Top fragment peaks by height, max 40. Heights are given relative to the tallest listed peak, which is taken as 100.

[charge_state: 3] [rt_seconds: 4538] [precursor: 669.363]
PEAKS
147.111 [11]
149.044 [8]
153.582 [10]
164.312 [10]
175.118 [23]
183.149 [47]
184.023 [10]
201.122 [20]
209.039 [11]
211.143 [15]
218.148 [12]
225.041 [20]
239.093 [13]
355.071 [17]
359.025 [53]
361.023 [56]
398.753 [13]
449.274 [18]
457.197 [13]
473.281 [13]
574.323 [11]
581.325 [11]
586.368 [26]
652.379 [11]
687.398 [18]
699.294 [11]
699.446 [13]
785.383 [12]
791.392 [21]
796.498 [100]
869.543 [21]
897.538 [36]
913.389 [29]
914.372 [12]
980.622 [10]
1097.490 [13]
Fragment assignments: 175.118 [y(1)], 473.281 [y(4)], 586.368 [y(5)], 699.446 [y(6)], 796.498 [y(7)], 398.753 [y(7)++], 980.622 [y(9)], 699.294 [b(7)], 913.389 [b(9)], 457.197 [b(9)++], 1097.490 [b(11)]
Leading candidate: THAAM[+15.9949]GNVDLALPLLAQVR
Confidence in the match: 99%
Next best: n/a
Modifications: oxidation on M5
Theoretical neutral mass: 2005.0779 Da
Bond coverage: 9 of 18
Order not fixed by the main ion series: T1-N7, V8-D9, A16-V18

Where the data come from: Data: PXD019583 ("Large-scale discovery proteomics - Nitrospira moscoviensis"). Sample origin: Nitrospira moscoviensis. Conditions of this sample: run type: fraction series; strain: M-1; genome: NZ_CP011801.1; material: cells; medium: NOB mineral salts medium with nitrite; setting: membrane bioreactor, steady state; extract: soluble protein fraction, high pH reversed-phase fractionated; fraction: high pH fraction 7. Digestion protease: trypsin. Recorded on Q Exactive.